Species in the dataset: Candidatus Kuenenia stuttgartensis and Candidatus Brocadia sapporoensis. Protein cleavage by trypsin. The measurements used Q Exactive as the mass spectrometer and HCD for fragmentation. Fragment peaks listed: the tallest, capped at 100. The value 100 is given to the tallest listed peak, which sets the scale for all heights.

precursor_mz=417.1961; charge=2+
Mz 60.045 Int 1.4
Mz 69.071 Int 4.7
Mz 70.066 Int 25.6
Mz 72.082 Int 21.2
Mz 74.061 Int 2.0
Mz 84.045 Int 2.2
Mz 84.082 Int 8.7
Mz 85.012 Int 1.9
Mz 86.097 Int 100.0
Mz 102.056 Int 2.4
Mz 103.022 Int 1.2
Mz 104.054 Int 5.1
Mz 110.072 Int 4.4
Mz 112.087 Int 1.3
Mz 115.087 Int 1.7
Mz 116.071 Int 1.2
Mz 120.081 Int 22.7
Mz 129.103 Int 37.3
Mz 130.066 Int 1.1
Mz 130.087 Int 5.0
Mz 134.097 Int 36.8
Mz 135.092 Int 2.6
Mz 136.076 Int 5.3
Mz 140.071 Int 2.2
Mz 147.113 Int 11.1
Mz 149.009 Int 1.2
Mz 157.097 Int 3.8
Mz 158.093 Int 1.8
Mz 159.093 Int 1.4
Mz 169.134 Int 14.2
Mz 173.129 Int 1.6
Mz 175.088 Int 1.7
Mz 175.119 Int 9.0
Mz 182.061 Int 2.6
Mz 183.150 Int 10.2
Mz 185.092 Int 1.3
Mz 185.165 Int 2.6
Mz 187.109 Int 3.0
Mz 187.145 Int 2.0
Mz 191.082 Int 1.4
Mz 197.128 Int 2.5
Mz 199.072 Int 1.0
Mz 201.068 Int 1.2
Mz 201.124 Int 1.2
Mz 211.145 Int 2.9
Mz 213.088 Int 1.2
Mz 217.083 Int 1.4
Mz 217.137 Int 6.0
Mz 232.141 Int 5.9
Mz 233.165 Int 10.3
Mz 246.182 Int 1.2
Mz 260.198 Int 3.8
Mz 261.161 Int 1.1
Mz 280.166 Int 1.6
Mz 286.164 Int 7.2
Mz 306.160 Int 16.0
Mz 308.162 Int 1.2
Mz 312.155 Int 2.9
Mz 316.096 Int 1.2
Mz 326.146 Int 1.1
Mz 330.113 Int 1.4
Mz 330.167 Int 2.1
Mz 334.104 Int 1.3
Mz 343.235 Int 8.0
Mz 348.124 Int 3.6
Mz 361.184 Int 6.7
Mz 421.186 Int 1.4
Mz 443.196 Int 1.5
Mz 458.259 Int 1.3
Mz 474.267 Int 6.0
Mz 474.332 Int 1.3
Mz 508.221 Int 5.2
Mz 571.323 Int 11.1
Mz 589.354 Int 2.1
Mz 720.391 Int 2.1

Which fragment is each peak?
- 86.10: immonium L/I
- 306.16: y2+
- 175.12: y1+
- 508.22: y4+
- 104.05: immonium M
- 84.05: a1+
- 74.06: immonium T
- 158.09: y1-NH3+
- 421.19: y3+
- 60.05: immonium S
- 112.09: immonium R-NH3
- 185.09: a2+
- 213.09: b2+
- 308.16: b3-H2O+

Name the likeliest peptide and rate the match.
[-17.0265]-QTISDMR (confident)

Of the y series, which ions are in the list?
y1, y2, y3 and y4.